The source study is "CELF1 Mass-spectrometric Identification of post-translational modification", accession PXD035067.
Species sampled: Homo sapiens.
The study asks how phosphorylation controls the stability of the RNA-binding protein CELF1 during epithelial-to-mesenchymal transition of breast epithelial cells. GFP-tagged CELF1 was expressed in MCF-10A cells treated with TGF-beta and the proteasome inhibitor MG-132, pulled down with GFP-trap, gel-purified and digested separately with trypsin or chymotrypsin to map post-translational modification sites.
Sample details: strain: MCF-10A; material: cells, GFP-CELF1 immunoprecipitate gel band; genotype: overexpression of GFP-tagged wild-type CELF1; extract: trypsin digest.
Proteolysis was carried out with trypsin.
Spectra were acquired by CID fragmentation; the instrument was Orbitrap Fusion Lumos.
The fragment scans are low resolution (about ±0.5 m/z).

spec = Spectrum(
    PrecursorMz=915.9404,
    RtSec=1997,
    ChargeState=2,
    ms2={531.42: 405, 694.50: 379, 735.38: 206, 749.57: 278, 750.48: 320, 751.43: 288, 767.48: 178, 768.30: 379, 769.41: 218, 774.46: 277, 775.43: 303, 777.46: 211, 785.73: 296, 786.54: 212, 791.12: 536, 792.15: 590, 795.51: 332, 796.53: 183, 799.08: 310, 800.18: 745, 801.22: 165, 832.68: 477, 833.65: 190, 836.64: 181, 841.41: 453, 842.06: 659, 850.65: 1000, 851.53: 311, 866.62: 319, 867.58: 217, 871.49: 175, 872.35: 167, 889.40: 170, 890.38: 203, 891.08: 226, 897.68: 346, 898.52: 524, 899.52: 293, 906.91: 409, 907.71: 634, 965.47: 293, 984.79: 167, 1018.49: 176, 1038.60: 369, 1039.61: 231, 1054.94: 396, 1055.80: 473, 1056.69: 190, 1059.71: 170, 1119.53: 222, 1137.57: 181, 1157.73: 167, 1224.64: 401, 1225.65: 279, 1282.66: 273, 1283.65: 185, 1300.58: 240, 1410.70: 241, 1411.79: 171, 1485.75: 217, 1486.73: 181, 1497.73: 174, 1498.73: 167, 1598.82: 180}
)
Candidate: FSVSGEGEGDATYGKLTL
ID confidence: very high
Other contenders: nothing close
Modifications: none
Chemical formula: C80H123N19O30
Mass error: -1.1 ppm
Share of listed intensity explained: 48%
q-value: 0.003
Protein match: Green fluorescent protein (GFP, P42212)
Position in protein: 27-44
Organism: Aequorea victoria
Observed mass: 1829.866 Da
Marked peaks:
531.42,y5+
694.50,y6+
749.57,y15++
775.43,b8-H2O+
777.46,y7-H2O+
795.51,y7+
796.53,y7+ isotope
799.08,y16++
800.18,b16++
850.65,b17++
866.62,y8+
867.58,y8+ isotope
906.91,precursor-H2O++
965.47,b10+
1018.49,b11-H2O+
1038.60,y10+
1039.61,y10+ isotope
1119.53,b12-H2O+
1137.57,b12+
1224.64,y12+
1225.65,y12+ isotope
1282.66,b13-H2O+
1283.65,b13-H2O+ isotope
1300.58,b13+
1410.70,y14+
1411.79,y14+ isotope
1485.75,b15+
1486.73,b15+ isotope
1497.73,y15+
1498.73,y15+ isotope
1598.82,b16+